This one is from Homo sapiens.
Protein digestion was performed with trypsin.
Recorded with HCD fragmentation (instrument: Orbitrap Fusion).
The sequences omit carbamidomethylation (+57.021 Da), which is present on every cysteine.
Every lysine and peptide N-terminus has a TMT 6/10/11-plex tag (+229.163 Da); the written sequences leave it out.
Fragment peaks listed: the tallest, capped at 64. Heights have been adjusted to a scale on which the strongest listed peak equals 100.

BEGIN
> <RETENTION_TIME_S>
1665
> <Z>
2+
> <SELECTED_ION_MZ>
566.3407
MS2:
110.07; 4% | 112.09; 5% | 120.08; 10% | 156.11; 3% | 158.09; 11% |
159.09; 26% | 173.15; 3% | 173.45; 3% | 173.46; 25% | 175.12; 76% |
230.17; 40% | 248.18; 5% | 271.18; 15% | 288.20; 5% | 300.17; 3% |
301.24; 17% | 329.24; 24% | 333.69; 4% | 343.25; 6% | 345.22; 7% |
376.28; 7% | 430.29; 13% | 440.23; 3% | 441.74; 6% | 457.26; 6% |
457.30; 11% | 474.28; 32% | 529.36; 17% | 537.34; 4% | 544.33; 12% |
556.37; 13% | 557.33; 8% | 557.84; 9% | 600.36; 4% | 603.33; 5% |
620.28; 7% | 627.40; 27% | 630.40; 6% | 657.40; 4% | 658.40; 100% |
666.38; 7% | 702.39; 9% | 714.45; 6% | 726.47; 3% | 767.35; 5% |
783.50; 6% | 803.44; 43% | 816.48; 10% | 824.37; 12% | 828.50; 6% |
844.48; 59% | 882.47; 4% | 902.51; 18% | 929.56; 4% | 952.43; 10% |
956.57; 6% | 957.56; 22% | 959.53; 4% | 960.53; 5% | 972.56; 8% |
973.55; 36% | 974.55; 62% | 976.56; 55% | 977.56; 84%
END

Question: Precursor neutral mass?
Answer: Computed: 1130.667 Da. Method: (m/z − 1.00728) × 2.

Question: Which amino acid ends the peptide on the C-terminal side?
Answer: That is arginine (R).

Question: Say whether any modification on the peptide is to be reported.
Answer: No modification to report.

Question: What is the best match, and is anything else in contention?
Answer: VTVEWLR
Confidence: 99%

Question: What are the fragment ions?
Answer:
112.09: Imm-R-NH3
158.09: y1-NH3
159.09: Imm-W
175.12: y1
230.17: intact tag
271.18: y2-NH3
288.20: y2
300.17: int. WL
301.24: a1
329.24: b1
430.29: b2
457.26: y3-NH3
474.28: y3
529.36: b3
557.33: precursor-H2O++
603.33: y4
630.40: a4
658.40: b4
702.39: y5
803.44: y6
816.48: a5
844.48: b5
957.56: b6